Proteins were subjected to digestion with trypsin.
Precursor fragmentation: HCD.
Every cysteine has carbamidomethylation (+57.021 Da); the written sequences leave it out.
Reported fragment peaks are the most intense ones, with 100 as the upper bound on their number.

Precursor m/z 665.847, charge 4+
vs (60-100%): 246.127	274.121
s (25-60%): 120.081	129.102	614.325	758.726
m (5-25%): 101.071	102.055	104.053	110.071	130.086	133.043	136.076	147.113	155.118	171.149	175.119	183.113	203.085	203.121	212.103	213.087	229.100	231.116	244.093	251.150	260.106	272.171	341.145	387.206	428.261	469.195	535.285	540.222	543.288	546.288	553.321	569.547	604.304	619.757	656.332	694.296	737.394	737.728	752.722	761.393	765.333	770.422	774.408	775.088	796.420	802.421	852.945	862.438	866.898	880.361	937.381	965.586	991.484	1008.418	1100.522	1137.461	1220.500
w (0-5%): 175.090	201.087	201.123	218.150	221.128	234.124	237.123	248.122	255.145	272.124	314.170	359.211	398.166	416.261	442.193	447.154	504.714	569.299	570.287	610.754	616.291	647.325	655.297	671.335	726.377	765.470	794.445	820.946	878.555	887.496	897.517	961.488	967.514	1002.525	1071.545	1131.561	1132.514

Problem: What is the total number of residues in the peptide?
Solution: It contains 23 residues.

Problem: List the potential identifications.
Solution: {"CIIPNETKTPGAM[Oxidation]EHSLVLHQLR": "near certain"}

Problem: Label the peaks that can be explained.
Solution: 175.119 = y(1) | 416.261 = y(3) | 553.321 = y(4) | 765.470 = y(6) | 878.555 = y(7) | 965.586 = y(8) | 802.421 = y(14)++ | 535.285 = y(14)+++ | 852.945 = y(15)++ | 967.514 = y(17)++ | 726.377 = y(19)+++ | 758.726 = y(20)+++ | 569.299 = y(20)++++ | 796.420 = y(21)+++ | 274.121 = b(2) | 387.206 = b(3) | 770.422 = y(14)-CH4SO++ | 820.946 = y(15)-CH4SO++ | 133.043 = a(1) | 246.127 = a(2) | 359.211 = a(3) | 341.145 = int(PNE) | 442.193 = int(PNET) | 570.287 = int(PNETK) | 671.335 = int(PNETKT) | 101.071 = immonium Q | 102.055 = immonium E | 104.053 = immonium M | 110.071 = immonium H | 569.547 = y(20)++++ iso1